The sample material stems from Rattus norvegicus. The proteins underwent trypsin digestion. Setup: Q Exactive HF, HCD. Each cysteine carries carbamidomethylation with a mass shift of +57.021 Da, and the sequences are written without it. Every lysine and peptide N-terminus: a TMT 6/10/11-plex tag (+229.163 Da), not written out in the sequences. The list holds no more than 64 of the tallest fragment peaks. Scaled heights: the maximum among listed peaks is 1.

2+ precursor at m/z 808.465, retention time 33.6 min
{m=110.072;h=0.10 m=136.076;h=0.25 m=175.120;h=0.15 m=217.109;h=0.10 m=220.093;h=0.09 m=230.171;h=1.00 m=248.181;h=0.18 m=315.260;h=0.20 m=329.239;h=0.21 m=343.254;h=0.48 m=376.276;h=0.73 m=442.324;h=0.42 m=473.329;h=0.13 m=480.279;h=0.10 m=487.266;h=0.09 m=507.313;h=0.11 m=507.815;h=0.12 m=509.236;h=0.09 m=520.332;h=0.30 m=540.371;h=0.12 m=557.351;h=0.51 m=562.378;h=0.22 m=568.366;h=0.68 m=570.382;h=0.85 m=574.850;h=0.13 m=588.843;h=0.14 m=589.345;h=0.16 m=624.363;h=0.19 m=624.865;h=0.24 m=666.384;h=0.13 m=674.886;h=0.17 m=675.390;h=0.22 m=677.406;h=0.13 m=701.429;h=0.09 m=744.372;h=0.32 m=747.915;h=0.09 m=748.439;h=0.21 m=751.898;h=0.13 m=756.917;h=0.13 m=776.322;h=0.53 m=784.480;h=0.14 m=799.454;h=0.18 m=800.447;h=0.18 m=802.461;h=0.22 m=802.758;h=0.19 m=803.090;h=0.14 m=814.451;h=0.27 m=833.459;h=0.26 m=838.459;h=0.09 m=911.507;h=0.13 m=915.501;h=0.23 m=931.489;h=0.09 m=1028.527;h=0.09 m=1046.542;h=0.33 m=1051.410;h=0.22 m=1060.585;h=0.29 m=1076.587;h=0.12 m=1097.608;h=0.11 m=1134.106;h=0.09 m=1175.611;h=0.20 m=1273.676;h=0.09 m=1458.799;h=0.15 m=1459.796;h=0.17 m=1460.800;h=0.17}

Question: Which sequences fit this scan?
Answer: IVEQDTMPPK, probability 0.99

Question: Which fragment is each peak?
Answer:
- y(1), 376.276
- y(2), 473.329
- y(3), 570.382
- y(4), 701.429
- y(9), 1273.676
- b(1), 343.254
- b(2), 442.324
- b(5), 814.451
- b(6), 915.501
- b(7), 1046.542
- b(7)-18, 1028.527
- a(1), 315.260
- precursor-18^2+, 799.454
- intact tag, 230.171

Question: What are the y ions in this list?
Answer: y1, y2, y3, y4 and y9.

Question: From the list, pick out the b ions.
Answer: b1, b2, b5, b6 and b7.